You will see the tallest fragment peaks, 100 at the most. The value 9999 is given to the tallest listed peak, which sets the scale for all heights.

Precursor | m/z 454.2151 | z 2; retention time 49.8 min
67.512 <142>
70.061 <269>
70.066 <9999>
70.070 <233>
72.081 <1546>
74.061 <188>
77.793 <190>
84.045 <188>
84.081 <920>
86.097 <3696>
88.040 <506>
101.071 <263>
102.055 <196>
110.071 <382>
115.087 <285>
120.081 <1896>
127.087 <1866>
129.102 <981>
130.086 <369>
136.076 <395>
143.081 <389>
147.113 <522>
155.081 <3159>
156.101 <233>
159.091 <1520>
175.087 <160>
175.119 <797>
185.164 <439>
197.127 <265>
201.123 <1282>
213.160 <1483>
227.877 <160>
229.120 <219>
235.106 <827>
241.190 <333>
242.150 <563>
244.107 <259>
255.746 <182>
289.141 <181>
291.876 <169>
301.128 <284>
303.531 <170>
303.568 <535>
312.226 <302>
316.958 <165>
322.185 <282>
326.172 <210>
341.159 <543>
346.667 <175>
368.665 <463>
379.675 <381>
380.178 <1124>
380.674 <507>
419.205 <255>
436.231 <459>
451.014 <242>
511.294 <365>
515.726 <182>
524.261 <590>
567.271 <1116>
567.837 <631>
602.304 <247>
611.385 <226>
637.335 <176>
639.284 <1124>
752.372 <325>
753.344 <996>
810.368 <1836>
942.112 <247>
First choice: PGWMNFR
Probability correct: 99%
Modifications: none
Bond coverage: 6 of 6
Protein match: medium-chain acyl-CoA ligase (ACSM5, E1BHV3)
Residues: 198-204
Residues the ladder does not order: none
Fragment ions: 70.066 = imm P; 120.081 = imm F; 127.087 = a2; 155.081 = b2; 159.091 = imm W; 175.119 = y1; 244.107 = int GW; 322.185 = y2; 341.159 = b3; 368.665 = y5-NH3(2+); 419.205 = y3-NH3; 436.231 = y3; 567.271 = y4; 753.344 = y5; 810.368 = y6

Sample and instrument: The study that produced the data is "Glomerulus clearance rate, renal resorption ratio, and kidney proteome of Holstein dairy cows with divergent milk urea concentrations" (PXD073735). Organism(s): Bos taurus. Recorded for this sample: strain: German Holstein; material: kidney cortex and medulla; medium: total mixed ration, 15% crude protein. Proteins were digested with trypsin. Acquisition instrument: Q Exactive HF.